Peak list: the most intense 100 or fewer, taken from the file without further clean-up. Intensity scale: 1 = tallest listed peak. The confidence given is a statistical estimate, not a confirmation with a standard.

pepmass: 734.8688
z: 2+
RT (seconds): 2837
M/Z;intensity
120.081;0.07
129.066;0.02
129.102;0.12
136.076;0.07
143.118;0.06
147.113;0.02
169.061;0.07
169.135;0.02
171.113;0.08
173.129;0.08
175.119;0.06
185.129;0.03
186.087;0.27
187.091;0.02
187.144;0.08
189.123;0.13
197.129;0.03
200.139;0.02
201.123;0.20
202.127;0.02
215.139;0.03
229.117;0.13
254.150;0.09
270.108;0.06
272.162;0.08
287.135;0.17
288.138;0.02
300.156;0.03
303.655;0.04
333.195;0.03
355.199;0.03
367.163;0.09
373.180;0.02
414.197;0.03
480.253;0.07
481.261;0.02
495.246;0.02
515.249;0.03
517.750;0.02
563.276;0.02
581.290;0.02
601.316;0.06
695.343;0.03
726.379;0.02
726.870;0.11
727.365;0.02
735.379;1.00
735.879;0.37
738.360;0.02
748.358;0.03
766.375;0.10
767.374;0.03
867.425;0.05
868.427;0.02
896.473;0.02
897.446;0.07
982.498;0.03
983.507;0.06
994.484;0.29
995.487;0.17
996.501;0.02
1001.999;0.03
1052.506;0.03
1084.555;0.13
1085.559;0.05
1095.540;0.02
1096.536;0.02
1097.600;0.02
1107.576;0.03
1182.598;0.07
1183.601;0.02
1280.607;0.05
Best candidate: GQTPPGDLTNALDLG
ID confidence: 90%
Mods: none
Precursor error: +1.7 ppm
Matched intensity: 25%
Bond coverage: 6 of 14
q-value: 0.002
Precursor neutral mass: 1467.723 Da
Residues the ladder does not order: G1-Q2, P4-L8, N10-A11, L12-D13, L14-G15
Peak assignments: b2-NH3 169.061, y2-H2O 171.113, b2 186.087, b2 isotope 187.091, y2 189.123, b3-NH3 270.108, b3 287.135, b3 isotope 288.138, ALD internal 300.156, b4-NH3 367.163, NALD internal 414.197, PPGDLT internal 581.290, b8-H2O 748.358, b8 766.375, b8 isotope 767.374, b9 867.425, b9 isotope 868.427, b11 1052.506, y12 1182.598, y12 isotope 1183.601, b13 1280.607

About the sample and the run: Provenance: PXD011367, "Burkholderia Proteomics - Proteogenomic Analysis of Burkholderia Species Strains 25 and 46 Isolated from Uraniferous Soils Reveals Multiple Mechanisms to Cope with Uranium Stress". Sample species: Burkholderia sp. H5.7(2011). Protease for the digest: trypsin. The spectra were recorded on Q Exactive.